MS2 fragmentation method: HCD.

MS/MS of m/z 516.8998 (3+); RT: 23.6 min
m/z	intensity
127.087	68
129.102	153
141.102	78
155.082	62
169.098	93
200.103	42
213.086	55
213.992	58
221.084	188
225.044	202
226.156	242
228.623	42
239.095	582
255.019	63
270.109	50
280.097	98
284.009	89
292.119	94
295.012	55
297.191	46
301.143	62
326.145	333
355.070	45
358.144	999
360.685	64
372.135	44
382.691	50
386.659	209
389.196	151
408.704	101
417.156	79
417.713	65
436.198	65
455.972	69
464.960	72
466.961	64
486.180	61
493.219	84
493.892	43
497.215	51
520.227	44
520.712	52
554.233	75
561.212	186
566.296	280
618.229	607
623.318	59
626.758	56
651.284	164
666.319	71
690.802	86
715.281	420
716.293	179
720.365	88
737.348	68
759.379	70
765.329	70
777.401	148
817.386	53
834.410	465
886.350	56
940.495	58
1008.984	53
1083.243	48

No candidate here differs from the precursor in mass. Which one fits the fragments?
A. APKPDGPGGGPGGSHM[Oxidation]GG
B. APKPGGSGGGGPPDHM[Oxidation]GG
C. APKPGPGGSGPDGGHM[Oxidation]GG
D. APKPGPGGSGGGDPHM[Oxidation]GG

A fits best. Series b and y, matched ions: 20 for A, 6 for B, 6 for C and 6 for D.

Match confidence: near certain
Fragment assignments: {"y3": 280.097, "y4": 417.156, "y6": 561.212, "y7": 618.229, "y8": 715.281, "y8²⁺": 358.144, "y9²⁺": 386.659, "y11": 886.350, "y13²⁺": 520.712, "y15²⁺": 626.758, "y16²⁺": 690.802, "y17³⁺": 493.219, "b2": 169.098, "b3": 297.191, "b6": 566.296, "b8": 720.365, "b8²⁺": 360.685, "b9": 777.401, "b9²⁺": 389.196, "b10": 834.410, "b10²⁺": 417.713, "y5-H2O": 486.180, "y6-CH4SO": 497.215, "y7-CH4SO": 554.233, "y8-CH4SO": 651.284, "y8-CH4SO²⁺": 326.145, "y10-CH4SO": 765.329, "b9-H2O": 759.379, "b10-NH3": 817.386, "b10-H2O²⁺": 408.704, "a2": 141.102, "internal GP-CO": 127.087, "internal GP": 155.082, "internal PD": 213.086, "internal PK": 226.156, "internal PDG": 270.109, "internal SHM[Oxidation]": 372.135, "internal PGGSH": 436.198}